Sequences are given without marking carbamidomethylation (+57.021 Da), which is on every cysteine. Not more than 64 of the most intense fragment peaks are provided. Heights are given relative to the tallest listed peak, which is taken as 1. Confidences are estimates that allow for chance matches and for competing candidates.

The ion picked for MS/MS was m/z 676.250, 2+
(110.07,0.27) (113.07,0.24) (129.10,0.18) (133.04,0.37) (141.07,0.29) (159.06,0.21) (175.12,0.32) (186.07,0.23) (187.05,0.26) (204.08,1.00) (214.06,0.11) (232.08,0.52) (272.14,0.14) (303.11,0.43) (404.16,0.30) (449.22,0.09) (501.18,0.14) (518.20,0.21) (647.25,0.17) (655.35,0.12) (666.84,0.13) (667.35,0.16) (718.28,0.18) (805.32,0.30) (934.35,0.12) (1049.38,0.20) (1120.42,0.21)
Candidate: CAADESAENCD[Dehydrated]K, 90%
Theoretical neutral mass: 1350.4816 Da; Share of listed intensity explained: 64%; Backbone bonds with an ion: 8 of 11; From protein: Albumin (ALB, P35747); Location: 77-88; Order not shown by the fragments: C1-A2, C10-K12
Peak assignments:
(110.07,0.27) [unassigned] (113.07,0.24) [unassigned] (129.10,0.18) [y1-H2O] (133.04,0.37) [a1] (141.07,0.29) [unassigned] (159.06,0.21) [unassigned] (175.12,0.32) [unassigned] (186.07,0.23) [unassigned] (187.05,0.26) [unassigned] (204.08,1.00) [a2] (214.06,0.11) [b2-H2O] (232.08,0.52) [b2] (272.14,0.14) [unassigned] (303.11,0.43) [b3] (404.16,0.30) [y3] (449.22,0.09) [unassigned] (501.18,0.14) [y4-NH3] (518.20,0.21) [y4] (647.25,0.17) [y5] (655.35,0.12) [unassigned] (666.84,0.13) [unassigned] (667.35,0.16) [unassigned] (718.28,0.18) [y6] (805.32,0.30) [y7] (934.35,0.12) [y8] (1049.38,0.20) [y9] (1120.42,0.21) [y10]

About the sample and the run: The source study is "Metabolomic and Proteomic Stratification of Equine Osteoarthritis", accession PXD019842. The sample derives from Equus caballus. Sample conditions: material: synovial fluid; extract: native (no depletion). The peptides come from proteins digested with trypsin. Measured on Q Exactive.